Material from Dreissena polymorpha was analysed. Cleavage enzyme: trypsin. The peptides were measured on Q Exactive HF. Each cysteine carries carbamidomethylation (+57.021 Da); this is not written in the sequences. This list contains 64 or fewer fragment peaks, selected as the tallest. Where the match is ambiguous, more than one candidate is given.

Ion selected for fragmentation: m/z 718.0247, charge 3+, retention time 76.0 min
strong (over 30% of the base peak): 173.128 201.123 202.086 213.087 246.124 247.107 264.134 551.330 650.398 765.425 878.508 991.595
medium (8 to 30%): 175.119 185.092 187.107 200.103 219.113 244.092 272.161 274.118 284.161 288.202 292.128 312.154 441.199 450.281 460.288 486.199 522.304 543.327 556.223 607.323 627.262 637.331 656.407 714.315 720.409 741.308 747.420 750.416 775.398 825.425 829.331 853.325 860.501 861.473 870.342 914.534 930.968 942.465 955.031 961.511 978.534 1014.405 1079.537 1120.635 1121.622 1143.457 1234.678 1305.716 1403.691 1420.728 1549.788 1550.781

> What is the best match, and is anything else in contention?
QYPDVEDANELLDVTFRK 0.99

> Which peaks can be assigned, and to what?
{"a2": 264.134, "y6": 765.425, "internal-VT-CO": 173.128, "y7": 878.508, "internal-PD": 213.087, "y5": 650.398, "internal-VT": 201.123, "y4": 551.330, "y8": 991.595, "internal-PDV": 312.154, "y10": 1234.678, "y16++": 930.968, "y11": 1305.716, "internal-PDVED": 556.223, "internal-PDVE": 441.199, "y9": 1120.635, "y12": 1420.728, "b10-H2O": 1143.457, "internal-PD-CO": 185.092, "b2-H2O": 274.118, "b2": 292.128, "b7-H2O": 829.331, "b9-H2O": 1014.405, "y13 M+1": 1550.781, "y7-H2O": 860.501, "y13": 1549.788, "y3": 450.281, "internal-NE": 244.092, "y6-H2O": 747.420, "y13++": 775.398, "internal-PDVEDA": 627.262, "b4-H2O": 486.199, "b6-H2O": 714.315}